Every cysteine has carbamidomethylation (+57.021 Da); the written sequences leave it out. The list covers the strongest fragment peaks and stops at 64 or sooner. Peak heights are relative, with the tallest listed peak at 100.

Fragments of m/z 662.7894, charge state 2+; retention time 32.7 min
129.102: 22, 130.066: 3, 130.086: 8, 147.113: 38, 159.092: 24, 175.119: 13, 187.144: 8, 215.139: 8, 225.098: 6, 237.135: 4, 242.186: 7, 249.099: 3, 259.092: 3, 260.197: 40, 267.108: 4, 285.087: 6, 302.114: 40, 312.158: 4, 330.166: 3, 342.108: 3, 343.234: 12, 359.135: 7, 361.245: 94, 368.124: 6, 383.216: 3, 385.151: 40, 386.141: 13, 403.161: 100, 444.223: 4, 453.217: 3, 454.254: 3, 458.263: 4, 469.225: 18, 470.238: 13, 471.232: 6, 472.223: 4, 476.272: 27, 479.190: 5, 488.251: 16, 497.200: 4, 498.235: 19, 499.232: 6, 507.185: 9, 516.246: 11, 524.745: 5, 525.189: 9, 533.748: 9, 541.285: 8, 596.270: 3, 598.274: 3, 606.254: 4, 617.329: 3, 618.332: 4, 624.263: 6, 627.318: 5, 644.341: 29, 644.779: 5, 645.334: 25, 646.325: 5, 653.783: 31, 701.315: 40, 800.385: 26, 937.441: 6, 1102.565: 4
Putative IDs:
1. EEEHVCSAAHR, 99%
Chemical formula: C52H81N19O20S
Calculated mass: 1323.5626 Da
Precursor mass error: +1.2 ppm
Intensity explained: 23%
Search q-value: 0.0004
Precursor neutral mass: 1323.564 Da
Termini: one end was not made by the enzyme
Order taken from the database: A9-H10
Ions assigned:
129.102: 22 ?, 130.066: 3 ?, 130.086: 8 ?, 147.113: 38 ?, 159.092: 24 ?, 175.119: 13 y1+, 187.144: 8 ?, 215.139: 8 ?, 225.098: 6 ?, 237.135: 4 ?, 242.186: 7 ?, 249.099: 3 ?, 259.092: 3 b2+, 260.197: 40 ?, 267.108: 4 ?, 285.087: 6 ?, 302.114: 40 ?, 312.158: 4 ?, 330.166: 3 ?, 342.108: 3 ?, 343.234: 12 ?, 359.135: 7 ?, 361.245: 94 ?, 368.124: 6 ?, 383.216: 3 y3+, 385.151: 40 ?, 386.141: 13 ?, 403.161: 100 ?, 444.223: 4 ?, 453.217: 3 ?, 454.254: 3 y4+, 458.263: 4 ?, 469.225: 18 y8++, 470.238: 13 ?, 471.232: 6 ?, 472.223: 4 ?, 476.272: 27 ?, 479.190: 5 ?, 488.251: 16 ?, 497.200: 4 a4+, 498.235: 19 ?, 499.232: 6 ?, 507.185: 9 b4-H2O+, 516.246: 11 ?, 524.745: 5 y9-H2O++, 525.189: 9 b4+, 533.748: 9 y9++, 541.285: 8 y5+, 596.270: 3 a5+, 598.274: 3 y10++, 606.254: 4 b5-H2O+, 617.329: 3 ?, 618.332: 4 ?, 624.263: 6 b5+, 627.318: 5 ?, 644.341: 29 ?, 644.779: 5 ?, 645.334: 25 ?, 646.325: 5 ?, 653.783: 31 p-H2O++, 701.315: 40 y6+, 800.385: 26 y7+, 937.441: 6 y8+, 1102.565: 4 ?

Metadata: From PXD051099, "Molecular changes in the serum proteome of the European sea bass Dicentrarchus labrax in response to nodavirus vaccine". Organism of origin: Dicentrarchus labrax. The sample: material: blood serum. The proteins were cleaved with trypsin. MS used: Orbitrap Exploris 480.